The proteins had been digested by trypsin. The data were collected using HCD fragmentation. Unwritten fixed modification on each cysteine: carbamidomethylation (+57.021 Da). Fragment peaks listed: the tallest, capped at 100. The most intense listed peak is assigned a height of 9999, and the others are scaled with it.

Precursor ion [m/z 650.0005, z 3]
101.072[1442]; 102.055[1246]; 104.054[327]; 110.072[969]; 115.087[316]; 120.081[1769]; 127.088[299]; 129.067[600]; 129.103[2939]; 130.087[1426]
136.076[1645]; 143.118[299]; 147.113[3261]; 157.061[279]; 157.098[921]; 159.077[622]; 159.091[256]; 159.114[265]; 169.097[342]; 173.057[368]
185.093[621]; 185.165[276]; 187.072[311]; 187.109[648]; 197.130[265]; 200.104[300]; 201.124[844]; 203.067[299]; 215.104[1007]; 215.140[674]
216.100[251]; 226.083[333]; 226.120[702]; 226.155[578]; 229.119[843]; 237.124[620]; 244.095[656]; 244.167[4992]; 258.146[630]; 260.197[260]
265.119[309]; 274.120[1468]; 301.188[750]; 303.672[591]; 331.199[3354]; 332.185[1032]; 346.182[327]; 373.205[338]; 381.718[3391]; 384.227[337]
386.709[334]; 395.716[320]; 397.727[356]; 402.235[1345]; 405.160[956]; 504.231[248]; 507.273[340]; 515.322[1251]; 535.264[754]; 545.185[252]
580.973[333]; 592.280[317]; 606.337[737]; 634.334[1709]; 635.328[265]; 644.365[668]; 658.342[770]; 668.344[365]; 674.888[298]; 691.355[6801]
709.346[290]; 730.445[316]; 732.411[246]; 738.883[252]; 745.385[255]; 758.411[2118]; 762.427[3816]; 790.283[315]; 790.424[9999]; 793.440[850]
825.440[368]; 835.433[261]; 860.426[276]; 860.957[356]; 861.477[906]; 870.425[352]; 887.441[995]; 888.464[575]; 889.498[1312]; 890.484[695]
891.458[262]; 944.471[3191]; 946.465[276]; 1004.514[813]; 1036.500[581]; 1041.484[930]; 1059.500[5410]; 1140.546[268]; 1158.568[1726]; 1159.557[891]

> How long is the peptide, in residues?
19 residues.

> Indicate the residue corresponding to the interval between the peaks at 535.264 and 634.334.
For a gap of 99.070, the match is valine (V), with residue mass 99.068.

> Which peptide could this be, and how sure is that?
* GGRTYVGVVDGENELASPK | 0.99

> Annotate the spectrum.
147.11 is y1 | 244.17 is y2 | 331.20 is y3 | 402.24 is y4 | 515.32 is y5 | 644.37 is y6 | 758.41 is y7 | 944.47 is y9 | 1059.50 is y10 | 1158.57 is y11 | 535.26 is b5 | 634.33 is b6 | 691.36 is b7 | 346.18 is b7^2+ | 790.42 is b8 | 395.72 is b8^2+ | 889.50 is b9 | 1004.51 is b10 | 129.10 is y1-H2O | 130.09 is y1-NH3 | 226.16 is y2-H2O | 157.10 is y3-H2O^2+ | 384.23 is y4-H2O | 870.43 is y8-NH3 | 1041.48 is y10-H2O | 386.71 is b8-H2O^2+ | 507.27 is a5 | 606.34 is a6 | 762.43 is a8 | 159.08 is int AS | 173.06 is int DG | 185.09 is int SP | 187.07 is int GE | 187.11 is int VD-CO | 215.10 is int VD | 216.10 is int EN-CO | 226.08 is int EN-H2O | 237.12 is int TY-CO | 244.10 is int EN | 265.12 is int TY | 102.06 is immonium E | 136.08 is immonium Y

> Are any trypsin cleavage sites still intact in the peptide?
Yes, 1; the enzyme did not cut after R3.

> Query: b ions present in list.
b5, b6, b7, b8, b9 and b10.